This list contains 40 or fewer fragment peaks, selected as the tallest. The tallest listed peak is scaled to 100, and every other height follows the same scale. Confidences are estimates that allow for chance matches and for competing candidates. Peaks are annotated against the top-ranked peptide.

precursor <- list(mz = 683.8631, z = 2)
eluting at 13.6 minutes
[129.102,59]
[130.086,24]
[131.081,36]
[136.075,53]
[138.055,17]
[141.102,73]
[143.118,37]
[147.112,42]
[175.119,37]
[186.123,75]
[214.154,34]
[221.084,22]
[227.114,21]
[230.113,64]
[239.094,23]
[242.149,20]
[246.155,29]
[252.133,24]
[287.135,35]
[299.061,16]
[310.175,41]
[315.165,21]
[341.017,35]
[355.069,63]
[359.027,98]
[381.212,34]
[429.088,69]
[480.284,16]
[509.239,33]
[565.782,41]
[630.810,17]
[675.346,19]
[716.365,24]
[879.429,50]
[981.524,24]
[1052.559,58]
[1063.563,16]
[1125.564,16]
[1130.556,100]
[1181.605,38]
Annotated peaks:
147.112: y1
310.175: y2
381.212: y3
480.284: y4
981.524: y9
1052.559: y10
1181.605: y11
186.123: b1
315.165: b2
129.102: y1-18
130.086: y1-17
675.346: precursor-17^2
136.075: Imm-Y
Rank 1: [+57.0215]-KEAAESTLVAYK
Estimated probability: 0.70
Other candidates: K[+57.0215]EAAESTLVAYK, 0.20

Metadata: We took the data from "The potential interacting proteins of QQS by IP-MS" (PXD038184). Source organism: Arabidopsis thaliana. Protein digestion was performed with trypsin. Precursors were fragmented using HCD; instrument: LTQ.